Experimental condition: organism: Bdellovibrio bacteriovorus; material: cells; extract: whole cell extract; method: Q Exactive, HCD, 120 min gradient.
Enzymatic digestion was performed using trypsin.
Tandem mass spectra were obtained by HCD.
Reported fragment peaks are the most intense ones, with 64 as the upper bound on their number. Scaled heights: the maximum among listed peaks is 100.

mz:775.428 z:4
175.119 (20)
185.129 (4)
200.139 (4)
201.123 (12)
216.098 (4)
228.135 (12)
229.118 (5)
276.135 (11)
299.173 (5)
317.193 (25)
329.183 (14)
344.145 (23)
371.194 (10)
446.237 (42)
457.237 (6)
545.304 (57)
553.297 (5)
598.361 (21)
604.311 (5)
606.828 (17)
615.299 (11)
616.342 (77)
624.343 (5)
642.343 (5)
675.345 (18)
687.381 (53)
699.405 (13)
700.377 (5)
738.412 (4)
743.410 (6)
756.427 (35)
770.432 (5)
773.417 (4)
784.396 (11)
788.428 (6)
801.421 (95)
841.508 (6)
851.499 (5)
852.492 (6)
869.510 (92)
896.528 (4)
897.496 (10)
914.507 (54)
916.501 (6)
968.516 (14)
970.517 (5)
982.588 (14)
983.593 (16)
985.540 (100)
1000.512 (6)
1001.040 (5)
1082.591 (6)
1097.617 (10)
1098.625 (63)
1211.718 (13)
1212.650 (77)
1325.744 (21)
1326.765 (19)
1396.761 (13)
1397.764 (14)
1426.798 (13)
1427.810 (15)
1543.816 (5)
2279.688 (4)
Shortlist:
1. KVQEITGLIDDIAFQTNLLALNAAVEAAR via the M+1 peak: highly likely, 90%
Mods: none; Molecular formula: C137H229N37O44; Calculated mass: 3096.6819 Da; Explained intensity: 89%; Bond coverage: 22 of 28
Annotated peaks:
175.119  y1
317.193  y3
446.237  y4
545.304  y5
616.342  y6
687.381  y7
801.421  y8
914.507  y9
985.540  y10
1098.625  y11
1211.718  y12
1426.798  y14
1001.040  y19 2+
598.361  b5
699.405  b6
756.427  b7
869.510  b8
982.588  b9
1097.617  b10
1212.650  b11
606.828  b11 2+
1325.744  b12
1396.761  b13
1543.816  b14
784.396  y8-NH3
968.516  y10-NH3
738.412  b7-H2O
851.499  b8-H2O
852.492  b8-NH3
185.129  IA internal
200.139  VQ-CO internal
201.123  ID-CO internal
216.098  TN internal
228.135  VQ internal
229.118  ID internal
276.135  FQ internal
299.173  ALN internal
329.183  TNL internal
344.145  IDD internal
371.194  QEI internal
457.237  QTNL internal
983.593  b9 isotope
1397.764  b13 isotope
1427.810  y14 isotope